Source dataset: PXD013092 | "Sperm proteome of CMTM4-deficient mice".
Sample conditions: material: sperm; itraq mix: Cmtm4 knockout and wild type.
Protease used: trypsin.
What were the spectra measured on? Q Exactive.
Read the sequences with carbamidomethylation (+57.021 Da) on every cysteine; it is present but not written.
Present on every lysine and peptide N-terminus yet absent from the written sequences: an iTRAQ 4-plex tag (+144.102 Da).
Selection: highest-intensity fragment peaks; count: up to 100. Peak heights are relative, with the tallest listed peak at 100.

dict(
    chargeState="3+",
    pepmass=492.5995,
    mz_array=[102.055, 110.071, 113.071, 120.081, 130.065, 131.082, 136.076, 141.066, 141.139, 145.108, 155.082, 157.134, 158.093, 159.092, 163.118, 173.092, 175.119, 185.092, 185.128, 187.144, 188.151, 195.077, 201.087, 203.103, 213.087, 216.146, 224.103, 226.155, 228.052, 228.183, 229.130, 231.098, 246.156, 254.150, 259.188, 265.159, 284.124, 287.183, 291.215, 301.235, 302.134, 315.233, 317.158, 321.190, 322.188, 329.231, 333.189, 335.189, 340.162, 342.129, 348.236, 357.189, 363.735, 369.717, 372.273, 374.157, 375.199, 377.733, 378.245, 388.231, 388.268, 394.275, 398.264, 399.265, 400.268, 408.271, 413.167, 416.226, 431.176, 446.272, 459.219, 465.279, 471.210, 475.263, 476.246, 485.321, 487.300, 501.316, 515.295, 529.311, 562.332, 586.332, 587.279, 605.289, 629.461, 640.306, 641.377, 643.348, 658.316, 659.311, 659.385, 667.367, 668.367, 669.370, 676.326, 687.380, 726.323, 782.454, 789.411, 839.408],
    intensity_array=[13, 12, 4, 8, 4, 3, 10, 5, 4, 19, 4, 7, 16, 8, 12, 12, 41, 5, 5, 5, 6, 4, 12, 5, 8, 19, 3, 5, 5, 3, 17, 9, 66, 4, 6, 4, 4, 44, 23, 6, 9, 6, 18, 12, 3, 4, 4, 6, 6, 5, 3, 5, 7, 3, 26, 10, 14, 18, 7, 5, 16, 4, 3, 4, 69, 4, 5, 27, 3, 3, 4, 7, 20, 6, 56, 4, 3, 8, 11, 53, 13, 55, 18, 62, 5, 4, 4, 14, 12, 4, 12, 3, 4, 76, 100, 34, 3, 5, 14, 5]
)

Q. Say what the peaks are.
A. 175.12 is y1 | 246.16 is y2 | 375.20 is y3 | 476.25 is y4 | 605.29 is y5 | 676.33 is y6 | 789.41 is y7 | 216.15 is b1 | 287.18 is b2 | 400.27 is b3 | 529.31 is b4 | 586.33 is b5 | 687.38 is b6 | 158.09 is y1-NH3 | 229.13 is y2-NH3 | 357.19 is y3-H2O | 459.22 is y4-NH3 | 587.28 is y5-H2O | 658.32 is y6-H2O | 669.37 is b6-H2O | 782.45 is b7-H2O | 188.15 is a1 | 259.19 is a2 | 372.27 is a3 | 501.32 is a4 | 659.39 is a6 | 157.13 is AL-CO internal | 173.09 is AE-CO internal | 185.13 is AL internal | 201.09 is AE internal | 203.10 is ET-CO internal | 213.09 is ET-H2O internal | 231.10 is ET internal | 284.12 is AET-H2O internal | 302.13 is AET internal | 431.18 is AETE internal | 102.06 is E immonium | 145.11 is cleaved tag

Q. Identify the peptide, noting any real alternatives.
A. {"AALEGTLAETEAR": "99%"}

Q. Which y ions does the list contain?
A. y1, y2, y3, y4, y5, y6 and y7.